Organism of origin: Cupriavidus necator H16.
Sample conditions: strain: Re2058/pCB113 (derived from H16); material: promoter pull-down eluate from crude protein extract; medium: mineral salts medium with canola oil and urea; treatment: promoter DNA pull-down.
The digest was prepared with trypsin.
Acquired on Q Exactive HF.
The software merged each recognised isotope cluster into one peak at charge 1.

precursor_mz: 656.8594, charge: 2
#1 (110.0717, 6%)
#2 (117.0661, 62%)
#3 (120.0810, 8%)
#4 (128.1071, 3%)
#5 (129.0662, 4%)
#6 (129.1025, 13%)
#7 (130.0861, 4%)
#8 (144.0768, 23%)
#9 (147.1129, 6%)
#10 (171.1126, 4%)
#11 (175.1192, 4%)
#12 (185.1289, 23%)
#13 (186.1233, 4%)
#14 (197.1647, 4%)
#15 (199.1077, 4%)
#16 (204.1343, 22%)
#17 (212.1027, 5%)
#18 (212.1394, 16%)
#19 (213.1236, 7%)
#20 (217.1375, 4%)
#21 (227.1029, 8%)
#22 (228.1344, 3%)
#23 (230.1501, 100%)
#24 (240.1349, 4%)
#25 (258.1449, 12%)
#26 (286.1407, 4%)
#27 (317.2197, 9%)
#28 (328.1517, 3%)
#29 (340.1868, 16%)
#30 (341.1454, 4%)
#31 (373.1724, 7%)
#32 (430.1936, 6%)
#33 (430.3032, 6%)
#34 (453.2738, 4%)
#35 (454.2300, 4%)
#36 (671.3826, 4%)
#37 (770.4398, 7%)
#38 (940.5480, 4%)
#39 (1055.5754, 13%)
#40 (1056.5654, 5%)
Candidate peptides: {"(cam)-SLDGLNPELIGK": 0.75}
Neutral mass: 1311.704 Da
Peak annotations:
117.0661 a1
129.1025 y1-H2O
130.0861 y1-NH3
147.1129 y1
171.1126 int(GL)
186.1233 y2-H2O
199.1077 int(PE-CO)
204.1343 y2
212.1027 int(NP)
227.1029 int(PE)
228.1344 int(LN)
230.1501 a2
240.1349 b2-H2O
258.1449 b2
286.1407 int(LDG)
317.2197 y3
340.1868 int(PEL)
341.1454 int(NPE)
373.1724 b3
430.1936 b4
430.3032 y4
453.2738 int(PELI)
454.2300 int(LNPE)
770.4398 y7
940.5480 y9
1055.5754 y10